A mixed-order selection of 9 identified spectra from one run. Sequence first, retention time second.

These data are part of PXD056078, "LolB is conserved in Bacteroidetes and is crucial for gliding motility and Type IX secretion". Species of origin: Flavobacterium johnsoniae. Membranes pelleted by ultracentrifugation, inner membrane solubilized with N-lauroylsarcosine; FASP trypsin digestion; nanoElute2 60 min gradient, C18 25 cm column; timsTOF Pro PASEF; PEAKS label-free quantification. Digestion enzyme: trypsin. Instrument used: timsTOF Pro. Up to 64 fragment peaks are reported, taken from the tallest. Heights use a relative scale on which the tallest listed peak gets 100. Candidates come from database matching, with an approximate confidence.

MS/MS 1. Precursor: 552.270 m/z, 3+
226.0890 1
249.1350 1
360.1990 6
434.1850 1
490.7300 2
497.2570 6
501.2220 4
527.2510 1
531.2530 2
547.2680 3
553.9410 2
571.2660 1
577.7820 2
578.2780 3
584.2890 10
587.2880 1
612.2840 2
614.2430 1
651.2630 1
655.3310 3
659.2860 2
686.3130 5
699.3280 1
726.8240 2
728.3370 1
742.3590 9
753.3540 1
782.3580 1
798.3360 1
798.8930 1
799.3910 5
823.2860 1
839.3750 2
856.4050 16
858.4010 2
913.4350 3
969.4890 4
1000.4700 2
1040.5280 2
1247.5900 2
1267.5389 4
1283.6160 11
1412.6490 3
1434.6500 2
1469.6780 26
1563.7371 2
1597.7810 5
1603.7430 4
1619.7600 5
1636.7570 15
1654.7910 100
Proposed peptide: GKGEENAINSASHGAGR
Match probability: 99%
Annotation:
226.0890 1 unassigned
249.1350 1 y5 2+
360.1990 6 y4
434.1850 1 unassigned
490.7300 2 unassigned
497.2570 6 y5
501.2220 4 b5
527.2510 1 b11-H2O 2+
531.2530 2 unassigned
547.2680 3 unassigned
553.9410 2 unassigned
571.2660 1 b12-NH3 2+
577.7820 2 y12 2+
578.2780 3 unassigned
584.2890 10 y6
587.2880 1 unassigned
612.2840 2 unassigned
614.2430 1 unassigned
651.2630 1 unassigned
655.3310 3 y7
659.2860 2 unassigned
686.3130 5 b7
699.3280 1 unassigned
726.8240 2 y15-NH3 2+
728.3370 1 unassigned
742.3590 9 y8
753.3540 1 unassigned
782.3580 1 b8-NH3
798.3360 1 unassigned
798.8930 1 unassigned
799.3910 5 b8
823.2860 1 unassigned
839.3750 2 y9-NH3
856.4050 16 y9
858.4010 2 unassigned
913.4350 3 b9
969.4890 4 y10
1000.4700 2 b10
1040.5280 2 y11
1247.5900 2 unassigned
1267.5389 4 unassigned
1283.6160 11 y13
1412.6490 3 y14
1434.6500 2 unassigned
1469.6780 26 y15
1563.7371 2 unassigned
1597.7810 5 y16
1603.7430 4 unassigned
1619.7600 5 unassigned
1636.7570 15 unassigned
1654.7910 100 parent
Elution time: 10.4 minutes

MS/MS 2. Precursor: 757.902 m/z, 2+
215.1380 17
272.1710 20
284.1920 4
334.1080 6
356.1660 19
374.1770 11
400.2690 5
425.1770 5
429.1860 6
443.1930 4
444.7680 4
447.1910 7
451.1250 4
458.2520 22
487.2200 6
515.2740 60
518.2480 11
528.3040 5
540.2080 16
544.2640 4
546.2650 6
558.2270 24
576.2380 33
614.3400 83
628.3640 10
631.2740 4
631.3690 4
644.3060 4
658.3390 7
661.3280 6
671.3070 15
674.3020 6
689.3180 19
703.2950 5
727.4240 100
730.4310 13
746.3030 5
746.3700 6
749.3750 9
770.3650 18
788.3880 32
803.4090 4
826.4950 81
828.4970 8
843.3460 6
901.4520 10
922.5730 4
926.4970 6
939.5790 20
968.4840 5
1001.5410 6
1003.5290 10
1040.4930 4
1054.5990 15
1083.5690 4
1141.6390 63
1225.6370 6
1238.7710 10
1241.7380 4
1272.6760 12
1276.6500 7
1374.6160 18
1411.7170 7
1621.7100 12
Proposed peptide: EIMSDIVIVGWPR
Match probability: 99%
Annotation:
215.1380 17 a2
272.1710 20 y2
284.1920 4 unassigned
334.1080 6 internal-MSD
356.1660 19 b3-H2O
374.1770 11 b3
400.2690 5 unassigned
425.1770 5 unassigned
429.1860 6 unassigned
443.1930 4 b4-H2O
444.7680 4 unassigned
447.1910 7 internal-IMSD
451.1250 4 unassigned
458.2520 22 y3
487.2200 6 unassigned
515.2740 60 y4
518.2480 11 unassigned
528.3040 5 unassigned
540.2080 16 unassigned
544.2640 4 unassigned
546.2650 6 unassigned
558.2270 24 b5-H2O
576.2380 33 b5
614.3400 83 y5
628.3640 10 unassigned
631.2740 4 unassigned
631.3690 4 unassigned
644.3060 4 unassigned
658.3390 7 unassigned
661.3280 6 a6
671.3070 15 b6-H2O
674.3020 6 unassigned
689.3180 19 b6
703.2950 5 unassigned
727.4240 100 y6
730.4310 13 unassigned
746.3030 5 unassigned
746.3700 6 unassigned
749.3750 9 unassigned
770.3650 18 b7-H2O
788.3880 32 b7
803.4090 4 unassigned
826.4950 81 y7
828.4970 8 unassigned
843.3460 6 unassigned
901.4520 10 unassigned
922.5730 4 unassigned
926.4970 6 unassigned
939.5790 20 y8
968.4840 5 unassigned
1001.5410 6 unassigned
1003.5290 10 unassigned
1040.4930 4 unassigned
1054.5990 15 y9
1083.5690 4 unassigned
1141.6390 63 y10
1225.6370 6 b11-H2O
1238.7710 10 unassigned
1241.7380 4 unassigned
1272.6760 12 y11
1276.6500 7 unassigned
1374.6160 18 unassigned
1411.7170 7 unassigned
1621.7100 12 unassigned
Elution time: 52.0 minutes

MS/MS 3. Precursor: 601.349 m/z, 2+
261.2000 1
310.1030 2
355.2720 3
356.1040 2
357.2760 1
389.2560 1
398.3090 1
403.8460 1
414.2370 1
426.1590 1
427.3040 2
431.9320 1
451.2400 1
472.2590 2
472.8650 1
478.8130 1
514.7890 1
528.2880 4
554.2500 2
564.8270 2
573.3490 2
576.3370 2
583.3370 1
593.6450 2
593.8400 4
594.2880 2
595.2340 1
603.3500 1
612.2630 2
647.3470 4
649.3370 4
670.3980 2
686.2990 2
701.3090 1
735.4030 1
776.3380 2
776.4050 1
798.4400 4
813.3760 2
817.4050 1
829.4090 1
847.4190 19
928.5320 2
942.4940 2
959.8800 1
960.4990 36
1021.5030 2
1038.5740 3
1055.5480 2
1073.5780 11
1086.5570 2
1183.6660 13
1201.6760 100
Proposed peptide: KIIAENEKEK
Match probability: 90%
Annotation:
261.2000 1 unassigned
310.1030 2 unassigned
355.2720 3 b3
356.1040 2 unassigned
357.2760 1 unassigned
389.2560 1 unassigned
398.3090 1 unassigned
403.8460 1 unassigned
414.2370 1 unassigned
426.1590 1 unassigned
427.3040 2 unassigned
431.9320 1 unassigned
451.2400 1 unassigned
472.2590 2 unassigned
472.8650 1 unassigned
478.8130 1 unassigned
514.7890 1 unassigned
528.2880 4 b9 2+
554.2500 2 unassigned
564.8270 2 unassigned
573.3490 2 unassigned
576.3370 2 unassigned
583.3370 1 unassigned
593.6450 2 unassigned
593.8400 4 unassigned
594.2880 2 unassigned
595.2340 1 unassigned
603.3500 1 unassigned
612.2630 2 unassigned
647.3470 4 y5
649.3370 4 unassigned
670.3980 2 unassigned
686.2990 2 unassigned
701.3090 1 unassigned
735.4030 1 unassigned
776.3380 2 unassigned
776.4050 1 unassigned
798.4400 4 b7
813.3760 2 unassigned
817.4050 1 unassigned
829.4090 1 y7-H2O
847.4190 19 y7
928.5320 2 unassigned
942.4940 2 y8-H2O
959.8800 1 unassigned
960.4990 36 y8
1021.5030 2 unassigned
1038.5740 3 unassigned
1055.5480 2 unassigned
1073.5780 11 y9
1086.5570 2 unassigned
1183.6660 13 unassigned
1201.6760 100 parent
Elution time: 4.9 minutes

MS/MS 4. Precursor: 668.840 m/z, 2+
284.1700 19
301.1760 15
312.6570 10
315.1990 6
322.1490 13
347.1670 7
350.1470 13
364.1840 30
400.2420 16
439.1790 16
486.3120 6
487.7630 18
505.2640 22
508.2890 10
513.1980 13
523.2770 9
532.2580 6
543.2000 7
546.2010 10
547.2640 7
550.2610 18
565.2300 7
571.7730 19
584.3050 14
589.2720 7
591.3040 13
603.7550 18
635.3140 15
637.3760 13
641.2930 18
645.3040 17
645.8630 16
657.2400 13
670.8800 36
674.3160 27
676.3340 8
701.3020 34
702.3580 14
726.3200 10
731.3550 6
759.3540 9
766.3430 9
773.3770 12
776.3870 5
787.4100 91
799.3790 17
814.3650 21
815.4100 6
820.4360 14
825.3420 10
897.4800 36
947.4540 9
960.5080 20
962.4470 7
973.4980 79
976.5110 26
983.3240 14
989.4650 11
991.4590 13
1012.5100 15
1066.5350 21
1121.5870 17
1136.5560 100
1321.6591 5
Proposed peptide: TVYWLQDFHK
Match probability: 99%
Annotation:
284.1700 19 y2
301.1760 15 unassigned
312.6570 10 unassigned
315.1990 6 unassigned
322.1490 13 unassigned
347.1670 7 unassigned
350.1470 13 unassigned
364.1840 30 b3
400.2420 16 unassigned
439.1790 16 unassigned
486.3120 6 unassigned
487.7630 18 unassigned
505.2640 22 unassigned
508.2890 10 unassigned
513.1980 13 unassigned
523.2770 9 unassigned
532.2580 6 b4-H2O
543.2000 7 unassigned
546.2010 10 unassigned
547.2640 7 unassigned
550.2610 18 b4
565.2300 7 unassigned
571.7730 19 unassigned
584.3050 14 unassigned
589.2720 7 unassigned
591.3040 13 unassigned
603.7550 18 unassigned
635.3140 15 unassigned
637.3760 13 unassigned
641.2930 18 unassigned
645.3040 17 unassigned
645.8630 16 unassigned
657.2400 13 unassigned
670.8800 36 unassigned
674.3160 27 y5
676.3340 8 unassigned
701.3020 34 unassigned
702.3580 14 unassigned
726.3200 10 unassigned
731.3550 6 unassigned
759.3540 9 unassigned
766.3430 9 unassigned
773.3770 12 unassigned
776.3870 5 unassigned
787.4100 91 y6
799.3790 17 unassigned
814.3650 21 unassigned
815.4100 6 unassigned
820.4360 14 unassigned
825.3420 10 unassigned
897.4800 36 unassigned
947.4540 9 unassigned
960.5080 20 unassigned
962.4470 7 unassigned
973.4980 79 y7
976.5110 26 unassigned
983.3240 14 unassigned
989.4650 11 unassigned
991.4590 13 unassigned
1012.5100 15 unassigned
1066.5350 21 unassigned
1121.5870 17 unassigned
1136.5560 100 y8
1321.6591 5 unassigned
Elution time: 38.5 minutes

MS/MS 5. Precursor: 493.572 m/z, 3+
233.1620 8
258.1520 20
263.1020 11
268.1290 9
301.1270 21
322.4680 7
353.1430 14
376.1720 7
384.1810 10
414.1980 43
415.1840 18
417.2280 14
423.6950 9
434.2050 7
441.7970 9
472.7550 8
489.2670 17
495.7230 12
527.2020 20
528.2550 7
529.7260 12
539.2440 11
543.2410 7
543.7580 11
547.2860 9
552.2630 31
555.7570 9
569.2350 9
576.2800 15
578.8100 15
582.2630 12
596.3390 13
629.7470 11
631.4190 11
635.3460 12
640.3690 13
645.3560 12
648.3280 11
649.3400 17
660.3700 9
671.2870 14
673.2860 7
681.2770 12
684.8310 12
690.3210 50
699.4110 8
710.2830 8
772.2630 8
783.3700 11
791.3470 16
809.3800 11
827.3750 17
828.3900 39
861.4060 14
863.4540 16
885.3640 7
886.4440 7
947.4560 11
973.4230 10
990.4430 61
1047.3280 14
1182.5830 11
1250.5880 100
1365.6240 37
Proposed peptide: LDFLYHNWNEK
Match probability: 99%
Annotation:
233.1620 8 unassigned
258.1520 20 unassigned
263.1020 11 internal-DF
268.1290 9 unassigned
301.1270 21 internal-YH
322.4680 7 unassigned
353.1430 14 unassigned
376.1720 7 unassigned
384.1810 10 unassigned
414.1980 43 y6 2+
415.1840 18 unassigned
417.2280 14 unassigned
423.6950 9 unassigned
434.2050 7 unassigned
441.7970 9 unassigned
472.7550 8 unassigned
489.2670 17 b4
495.7230 12 y7 2+
527.2020 20 unassigned
528.2550 7 internal-LYHN
529.7260 12 unassigned
539.2440 11 unassigned
543.2410 7 unassigned
543.7580 11 y8-NH3 2+
547.2860 9 unassigned
552.2630 31 y8 2+
555.7570 9 unassigned
569.2350 9 unassigned
576.2800 15 y4
578.8100 15 unassigned
582.2630 12 unassigned
596.3390 13 unassigned
629.7470 11 unassigned
631.4190 11 unassigned
635.3460 12 unassigned
640.3690 13 unassigned
645.3560 12 unassigned
648.3280 11 unassigned
649.3400 17 unassigned
660.3700 9 unassigned
671.2870 14 unassigned
673.2860 7 y5-NH3
681.2770 12 unassigned
684.8310 12 unassigned
690.3210 50 y5
699.4110 8 unassigned
710.2830 8 unassigned
772.2630 8 unassigned
783.3700 11 unassigned
791.3470 16 unassigned
809.3800 11 y6-H2O
827.3750 17 y6
828.3900 39 unassigned
861.4060 14 unassigned
863.4540 16 unassigned
885.3640 7 unassigned
886.4440 7 unassigned
947.4560 11 unassigned
973.4230 10 y7-NH3
990.4430 61 y7
1047.3280 14 unassigned
1182.5830 11 unassigned
1250.5880 100 y9
1365.6240 37 y10
Elution time: 37.0 minutes

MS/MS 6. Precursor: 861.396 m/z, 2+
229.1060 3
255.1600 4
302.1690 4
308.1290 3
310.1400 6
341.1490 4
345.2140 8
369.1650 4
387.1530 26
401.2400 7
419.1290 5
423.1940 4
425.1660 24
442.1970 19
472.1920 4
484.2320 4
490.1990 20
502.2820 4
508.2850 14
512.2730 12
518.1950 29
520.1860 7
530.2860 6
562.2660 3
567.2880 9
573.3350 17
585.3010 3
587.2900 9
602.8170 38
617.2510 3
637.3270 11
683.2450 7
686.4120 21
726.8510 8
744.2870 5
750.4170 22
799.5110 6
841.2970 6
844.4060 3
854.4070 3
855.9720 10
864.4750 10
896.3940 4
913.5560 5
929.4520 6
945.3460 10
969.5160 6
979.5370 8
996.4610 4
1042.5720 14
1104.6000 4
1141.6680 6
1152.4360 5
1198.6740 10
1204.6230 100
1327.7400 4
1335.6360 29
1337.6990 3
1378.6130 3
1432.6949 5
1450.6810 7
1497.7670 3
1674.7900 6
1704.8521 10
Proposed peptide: DGVDMPEDILEYVAR
Match probability: 90%
Annotation:
229.1060 3 unassigned
255.1600 4 unassigned
302.1690 4 unassigned
308.1290 3 unassigned
310.1400 6 unassigned
341.1490 4 unassigned
345.2140 8 unassigned
369.1650 4 unassigned
387.1530 26 b4
401.2400 7 unassigned
419.1290 5 unassigned
423.1940 4 unassigned
425.1660 24 unassigned
442.1970 19 unassigned
472.1920 4 unassigned
484.2320 4 unassigned
490.1990 20 a5
502.2820 4 unassigned
508.2850 14 y4
512.2730 12 unassigned
518.1950 29 b5
520.1860 7 unassigned
530.2860 6 unassigned
562.2660 3 unassigned
567.2880 9 unassigned
573.3350 17 unassigned
585.3010 3 unassigned
587.2900 9 unassigned
602.8170 38 y10 2+
617.2510 3 unassigned
637.3270 11 y5
683.2450 7 unassigned
686.4120 21 unassigned
726.8510 8 unassigned
744.2870 5 b7
750.4170 22 y6
799.5110 6 unassigned
841.2970 6 b8-H2O
844.4060 3 unassigned
854.4070 3 unassigned
855.9720 10 unassigned
864.4750 10 unassigned
896.3940 4 unassigned
913.5560 5 unassigned
929.4520 6 unassigned
945.3460 10 unassigned
969.5160 6 unassigned
979.5370 8 unassigned
996.4610 4 unassigned
1042.5720 14 unassigned
1104.6000 4 unassigned
1141.6680 6 unassigned
1152.4360 5 unassigned
1198.6740 10 unassigned
1204.6230 100 y10
1327.7400 4 unassigned
1335.6360 29 y11
1337.6990 3 unassigned
1378.6130 3 unassigned
1432.6949 5 y12-H2O
1450.6810 7 y12
1497.7670 3 unassigned
1674.7900 6 unassigned
1704.8521 10 unassigned
Elution time: 56.0 minutes

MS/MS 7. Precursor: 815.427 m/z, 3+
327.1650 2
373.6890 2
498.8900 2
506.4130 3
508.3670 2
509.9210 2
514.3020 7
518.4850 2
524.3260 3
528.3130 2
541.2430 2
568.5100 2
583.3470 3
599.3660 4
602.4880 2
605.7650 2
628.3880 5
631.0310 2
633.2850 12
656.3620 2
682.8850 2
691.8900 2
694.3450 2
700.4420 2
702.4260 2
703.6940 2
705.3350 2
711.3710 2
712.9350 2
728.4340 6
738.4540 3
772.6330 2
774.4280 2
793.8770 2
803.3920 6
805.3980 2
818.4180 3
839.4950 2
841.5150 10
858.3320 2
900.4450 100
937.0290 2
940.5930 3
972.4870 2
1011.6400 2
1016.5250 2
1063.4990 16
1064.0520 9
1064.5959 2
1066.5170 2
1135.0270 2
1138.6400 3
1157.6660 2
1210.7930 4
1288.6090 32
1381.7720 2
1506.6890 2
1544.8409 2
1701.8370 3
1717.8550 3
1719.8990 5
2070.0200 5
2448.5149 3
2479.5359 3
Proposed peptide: FGIPVLTLVDTPGAYPGLEAEER
Match probability: 99%
Annotation:
327.1650 2 internal-TPGA
373.6890 2 y6 2+
498.8900 2 unassigned
506.4130 3 unassigned
508.3670 2 unassigned
509.9210 2 unassigned
514.3020 7 b5
518.4850 2 unassigned
524.3260 3 unassigned
528.3130 2 unassigned
541.2430 2 unassigned
568.5100 2 unassigned
583.3470 3 unassigned
599.3660 4 unassigned
602.4880 2 unassigned
605.7650 2 unassigned
628.3880 5 unassigned
631.0310 2 unassigned
633.2850 12 y5
656.3620 2 unassigned
682.8850 2 unassigned
691.8900 2 unassigned
694.3450 2 unassigned
700.4420 2 a7
702.4260 2 unassigned
703.6940 2 unassigned
705.3350 2 unassigned
711.3710 2 unassigned
712.9350 2 unassigned
728.4340 6 b7
738.4540 3 unassigned
772.6330 2 unassigned
774.4280 2 unassigned
793.8770 2 y15-NH3 2+
803.3920 6 y7
805.3980 2 unassigned
818.4180 3 unassigned
839.4950 2 unassigned
841.5150 10 b8
858.3320 2 unassigned
900.4450 100 y8
937.0290 2 unassigned
940.5930 3 b9
972.4870 2 unassigned
1011.6400 2 unassigned
1016.5250 2 unassigned
1063.4990 16 y9
1064.0520 9 y20 2+
1064.5959 2 unassigned
1066.5170 2 unassigned
1135.0270 2 unassigned
1138.6400 3 b11-H2O
1157.6660 2 unassigned
1210.7930 4 unassigned
1288.6090 32 y12
1381.7720 2 b14
1506.6890 2 unassigned
1544.8409 2 b15
1701.8370 3 unassigned
1717.8550 3 unassigned
1719.8990 5 unassigned
2070.0200 5 unassigned
2448.5149 3 unassigned
2479.5359 3 unassigned
Elution time: 59.9 minutes

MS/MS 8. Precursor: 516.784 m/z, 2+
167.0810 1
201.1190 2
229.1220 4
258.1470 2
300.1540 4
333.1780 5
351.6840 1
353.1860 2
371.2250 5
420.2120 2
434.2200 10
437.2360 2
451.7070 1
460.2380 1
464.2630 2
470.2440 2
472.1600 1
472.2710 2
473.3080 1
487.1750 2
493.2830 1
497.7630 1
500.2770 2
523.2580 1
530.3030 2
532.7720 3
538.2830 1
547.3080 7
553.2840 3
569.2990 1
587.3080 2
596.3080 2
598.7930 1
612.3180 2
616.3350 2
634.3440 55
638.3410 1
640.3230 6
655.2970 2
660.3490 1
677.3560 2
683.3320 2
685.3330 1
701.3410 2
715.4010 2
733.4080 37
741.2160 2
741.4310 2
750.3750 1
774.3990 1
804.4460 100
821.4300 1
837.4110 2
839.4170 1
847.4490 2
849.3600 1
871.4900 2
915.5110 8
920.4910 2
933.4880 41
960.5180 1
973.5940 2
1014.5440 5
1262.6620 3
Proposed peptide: VEAVSLTGEK
Match probability: 99%
Annotation:
167.0810 1 unassigned
201.1190 2 unassigned
229.1220 4 b2
258.1470 2 y2-H2O
300.1540 4 b3
333.1780 5 y3
351.6840 1 unassigned
353.1860 2 unassigned
371.2250 5 unassigned
420.2120 2 unassigned
434.2200 10 y4
437.2360 2 unassigned
451.7070 1 unassigned
460.2380 1 unassigned
464.2630 2 unassigned
470.2440 2 unassigned
472.1600 1 unassigned
472.2710 2 unassigned
473.3080 1 unassigned
487.1750 2 unassigned
493.2830 1 unassigned
497.7630 1 unassigned
500.2770 2 unassigned
523.2580 1 unassigned
530.3030 2 unassigned
532.7720 3 unassigned
538.2830 1 unassigned
547.3080 7 y5
553.2840 3 unassigned
569.2990 1 unassigned
587.3080 2 unassigned
596.3080 2 unassigned
598.7930 1 unassigned
612.3180 2 unassigned
616.3350 2 y6-H2O
634.3440 55 y6
638.3410 1 unassigned
640.3230 6 unassigned
655.2970 2 unassigned
660.3490 1 unassigned
677.3560 2 unassigned
683.3320 2 unassigned
685.3330 1 unassigned
701.3410 2 unassigned
715.4010 2 y7-H2O
733.4080 37 y7
741.2160 2 unassigned
741.4310 2 unassigned
750.3750 1 unassigned
774.3990 1 unassigned
804.4460 100 y8
821.4300 1 unassigned
837.4110 2 unassigned
839.4170 1 unassigned
847.4490 2 unassigned
849.3600 1 unassigned
871.4900 2 unassigned
915.5110 8 unassigned
920.4910 2 unassigned
933.4880 41 y9
960.5180 1 unassigned
973.5940 2 unassigned
1014.5440 5 unassigned
1262.6620 3 unassigned
Elution time: 22.3 minutes

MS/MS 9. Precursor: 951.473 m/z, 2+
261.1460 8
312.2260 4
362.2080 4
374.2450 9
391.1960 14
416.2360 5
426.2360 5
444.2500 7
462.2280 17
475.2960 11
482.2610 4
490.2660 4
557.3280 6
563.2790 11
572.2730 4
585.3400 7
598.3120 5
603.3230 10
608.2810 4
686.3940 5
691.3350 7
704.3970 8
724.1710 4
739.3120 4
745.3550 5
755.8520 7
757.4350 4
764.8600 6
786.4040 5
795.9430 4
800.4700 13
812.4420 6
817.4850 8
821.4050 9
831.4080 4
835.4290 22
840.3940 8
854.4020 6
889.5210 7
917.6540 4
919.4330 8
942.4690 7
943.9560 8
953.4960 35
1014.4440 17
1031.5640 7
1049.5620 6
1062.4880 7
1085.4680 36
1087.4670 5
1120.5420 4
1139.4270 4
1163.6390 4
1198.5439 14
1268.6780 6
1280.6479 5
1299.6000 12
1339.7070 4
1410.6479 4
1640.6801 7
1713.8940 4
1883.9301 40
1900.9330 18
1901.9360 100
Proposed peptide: FLITQTIAC[Carbamidomethyl]YQTASER
Match probability: 99%
Annotation:
261.1460 8 unassigned
312.2260 4 unassigned
362.2080 4 unassigned
374.2450 9 b3
391.1960 14 y3
416.2360 5 unassigned
426.2360 5 unassigned
444.2500 7 unassigned
462.2280 17 y4
475.2960 11 b4
482.2610 4 unassigned
490.2660 4 unassigned
557.3280 6 unassigned
563.2790 11 y5
572.2730 4 unassigned
585.3400 7 b5-H2O
598.3120 5 unassigned
603.3230 10 unassigned
608.2810 4 unassigned
686.3940 5 b6-H2O
691.3350 7 y6
704.3970 8 b6
724.1710 4 unassigned
739.3120 4 unassigned
745.3550 5 unassigned
755.8520 7 y13-H2O 2+
757.4350 4 unassigned
764.8600 6 y13 2+
786.4040 5 unassigned
795.9430 4 unassigned
800.4700 13 b7-NH3
812.4420 6 unassigned
817.4850 8 b7
821.4050 9 y14 2+
831.4080 4 unassigned
835.4290 22 unassigned
840.3940 8 unassigned
854.4020 6 y7
889.5210 7 unassigned
917.6540 4 unassigned
919.4330 8 unassigned
942.4690 7 parent-H2O 2+
943.9560 8 unassigned
953.4960 35 unassigned
1014.4440 17 y8
1031.5640 7 unassigned
1049.5620 6 unassigned
1062.4880 7 unassigned
1085.4680 36 y9
1087.4670 5 unassigned
1120.5420 4 unassigned
1139.4270 4 unassigned
1163.6390 4 unassigned
1198.5439 14 y10
1268.6780 6 unassigned
1280.6479 5 unassigned
1299.6000 12 y11
1339.7070 4 unassigned
1410.6479 4 y12-NH3
1640.6801 7 unassigned
1713.8940 4 unassigned
1883.9301 40 unassigned
1900.9330 18 unassigned
1901.9360 100 parent
Elution time: 42.8 minutes